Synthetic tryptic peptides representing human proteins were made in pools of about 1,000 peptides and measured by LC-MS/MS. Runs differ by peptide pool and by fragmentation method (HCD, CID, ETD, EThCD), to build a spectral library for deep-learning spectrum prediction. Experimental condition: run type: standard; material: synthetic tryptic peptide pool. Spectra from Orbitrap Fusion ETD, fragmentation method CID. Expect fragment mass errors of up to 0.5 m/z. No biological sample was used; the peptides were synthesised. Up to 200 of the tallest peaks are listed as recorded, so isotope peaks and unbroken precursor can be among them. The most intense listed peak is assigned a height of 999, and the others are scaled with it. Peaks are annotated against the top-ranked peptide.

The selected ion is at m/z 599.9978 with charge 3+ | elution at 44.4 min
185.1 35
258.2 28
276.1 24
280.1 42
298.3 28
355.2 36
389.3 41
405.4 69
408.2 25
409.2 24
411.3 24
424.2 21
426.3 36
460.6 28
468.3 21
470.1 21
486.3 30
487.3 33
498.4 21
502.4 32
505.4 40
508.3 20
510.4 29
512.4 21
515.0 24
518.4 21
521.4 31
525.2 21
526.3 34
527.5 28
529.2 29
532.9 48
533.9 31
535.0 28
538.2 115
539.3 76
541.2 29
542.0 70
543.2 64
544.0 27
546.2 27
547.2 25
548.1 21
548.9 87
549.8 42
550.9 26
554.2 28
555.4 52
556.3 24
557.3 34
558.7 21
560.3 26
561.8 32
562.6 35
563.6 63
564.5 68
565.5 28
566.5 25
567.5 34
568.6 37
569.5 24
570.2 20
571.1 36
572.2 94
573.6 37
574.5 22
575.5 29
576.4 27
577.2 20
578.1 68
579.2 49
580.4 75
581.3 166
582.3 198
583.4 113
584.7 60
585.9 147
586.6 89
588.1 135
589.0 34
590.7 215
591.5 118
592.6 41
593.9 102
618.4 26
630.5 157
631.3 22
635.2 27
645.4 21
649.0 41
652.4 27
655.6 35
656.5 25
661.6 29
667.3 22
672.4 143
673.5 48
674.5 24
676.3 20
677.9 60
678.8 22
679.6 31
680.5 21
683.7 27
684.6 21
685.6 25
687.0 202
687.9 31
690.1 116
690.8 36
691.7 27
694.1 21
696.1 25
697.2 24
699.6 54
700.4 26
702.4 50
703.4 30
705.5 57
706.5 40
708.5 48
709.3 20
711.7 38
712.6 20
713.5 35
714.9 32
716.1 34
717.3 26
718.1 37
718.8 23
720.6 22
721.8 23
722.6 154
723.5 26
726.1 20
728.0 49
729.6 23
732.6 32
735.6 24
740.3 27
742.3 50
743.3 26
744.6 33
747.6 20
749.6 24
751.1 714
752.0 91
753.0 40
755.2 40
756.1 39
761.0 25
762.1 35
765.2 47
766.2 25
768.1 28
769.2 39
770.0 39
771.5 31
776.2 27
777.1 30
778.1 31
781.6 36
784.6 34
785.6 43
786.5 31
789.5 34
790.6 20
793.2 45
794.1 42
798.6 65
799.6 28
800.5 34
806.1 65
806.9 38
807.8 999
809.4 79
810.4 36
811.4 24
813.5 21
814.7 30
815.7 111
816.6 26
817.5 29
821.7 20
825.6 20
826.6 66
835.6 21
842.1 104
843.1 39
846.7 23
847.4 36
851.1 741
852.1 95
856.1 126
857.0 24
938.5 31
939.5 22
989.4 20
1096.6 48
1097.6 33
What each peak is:
502.4 → y4
672.4 → y6
938.5 → y8
1096.6 → y10
548.9 → y10++
630.5 → y11++
687.0 → y12++
722.6 → y13++
751.1 → y14++
807.8 → y15++
851.1 → y16++
185.1 → b2
355.2 → b4
426.3 → b5
702.4 → b7
842.1 → y16-H2O++
673.5 → y6 isotope
703.4 → b7 isotope
939.5 → y8 isotope
1097.6 → y10 isotope
Ranking: {"PSLGALYSAEHGLLLEK": "high"}
Modifications: none
Formula: C82H132N20O25
Theoretical neutral mass: 1796.9672 Da
Mass error: +2.4 ppm
Explained intensity: 33%
Bond coverage: 10 of 16
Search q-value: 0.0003
Order not shown by the fragments: S8-A9, E10-H11, G12-L13, L14-K17